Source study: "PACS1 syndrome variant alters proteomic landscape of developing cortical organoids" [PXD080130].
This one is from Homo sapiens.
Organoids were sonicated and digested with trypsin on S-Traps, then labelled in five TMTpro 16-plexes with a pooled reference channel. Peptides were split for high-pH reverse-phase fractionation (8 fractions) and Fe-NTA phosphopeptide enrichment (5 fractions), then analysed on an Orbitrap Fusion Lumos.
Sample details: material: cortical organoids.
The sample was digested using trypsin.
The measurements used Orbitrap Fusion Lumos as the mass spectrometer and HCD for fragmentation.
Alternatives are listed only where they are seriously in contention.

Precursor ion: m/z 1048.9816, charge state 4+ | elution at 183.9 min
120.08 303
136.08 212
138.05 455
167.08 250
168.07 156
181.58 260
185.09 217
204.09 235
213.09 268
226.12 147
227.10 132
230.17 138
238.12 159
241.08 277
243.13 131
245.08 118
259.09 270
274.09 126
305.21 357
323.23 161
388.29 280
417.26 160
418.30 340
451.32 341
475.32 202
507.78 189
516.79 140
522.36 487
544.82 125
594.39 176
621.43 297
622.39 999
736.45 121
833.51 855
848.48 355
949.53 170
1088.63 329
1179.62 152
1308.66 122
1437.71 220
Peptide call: (tmtpro)-IGFPETTEEELEEIAS(ph)ENS(ph)DC(cam)IFPSAPDVK(tmtpro)A (confidence 90%)
Mass error: -1.2 ppm; Intensity explained: 70%; Bonds covered: 13 of 30; Observed mass: 4191.897 Da
Peak identities: 622.39 [b3] | 833.51 [y5] | 522.36 [y2] | 305.21 [tag ion] | 848.48 [b5] | 418.30 [b1] | 1088.63 [y8] | 120.08 [imm. F] | 621.43 [y3] | 241.08 [internal EE-H2O] | 259.09 [internal EE] | 213.09 [internal PD] | 167.08 [internal PS-H2O] | 1437.71 [b10] | 185.09 [internal PS] | 475.32 [b2] | 594.39 [a3] | 949.53 [b6] | 417.26 [y5^2] | 1179.62 [b8] | 227.10 [internal PE] | 243.13 [internal EL] | 544.82 [y8^2] | 1308.66 [b9] | 736.45 [y4]